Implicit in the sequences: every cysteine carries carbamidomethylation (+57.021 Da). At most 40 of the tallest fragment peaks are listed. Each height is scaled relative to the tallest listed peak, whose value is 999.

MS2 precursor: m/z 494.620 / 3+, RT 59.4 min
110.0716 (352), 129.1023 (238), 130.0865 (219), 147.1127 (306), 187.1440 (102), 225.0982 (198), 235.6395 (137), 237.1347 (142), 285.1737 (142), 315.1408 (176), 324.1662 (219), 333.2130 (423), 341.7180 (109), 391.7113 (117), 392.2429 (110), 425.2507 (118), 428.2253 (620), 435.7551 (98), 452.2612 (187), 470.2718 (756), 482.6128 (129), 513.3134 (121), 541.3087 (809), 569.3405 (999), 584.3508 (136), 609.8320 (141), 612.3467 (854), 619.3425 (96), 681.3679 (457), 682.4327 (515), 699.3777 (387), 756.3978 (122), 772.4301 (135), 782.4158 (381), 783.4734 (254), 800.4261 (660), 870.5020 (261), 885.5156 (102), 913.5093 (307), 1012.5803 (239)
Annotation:
147.1127: y1
333.2130: y3
470.2718: y4
235.6395: y4 2+
569.3405: y5
285.1737: y5 2+
341.7180: y6 2+
783.4734: y7
392.2429: y7 2+
870.5020: y8
435.7551: y8 2+
315.1408: b2
428.2253: b3
541.3087: b4
612.3467: b5
699.3777: b6
800.4261: b7
913.5093: b8
1012.5803: b9
129.1023: y1-H2O
130.0865: y1-NH3
452.2612: y4-H2O
681.3679: b6-H2O
782.4158: b7-H2O
391.7113: b7-H2O 2+
609.8320: b11-H2O 2+
513.3134: a4
584.3508: a5
772.4301: a7
885.5156: a8
225.0982: HS internal
237.1347: VH internal
324.1662: VHS internal
110.0716: H immonium
Best candidate: [Carbamyl]-DRLLASTLVHSVK
Posterior probability: 99%
PTMs: carbamylation on the N-terminus | Molecular formula: C64H112N20O20 | Monoisotopic mass: 1480.8362 Da | Matched intensity: 91% | Cleavages seen: 10 of 12 | Protein match: Bcl-2-associated transcription factor 1 (BCLAF1, Q9NYF8) | Protein's organism: Homo sapiens

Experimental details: Sample source (organism): Homo sapiens. Experimental condition: strain: U2OS; treatment: hydroxyurea; time: 2 h; extract: His10-SUMO-2 conjugate purification (denaturing). The proteins had been digested by trypsin. Fragmentation = HCD.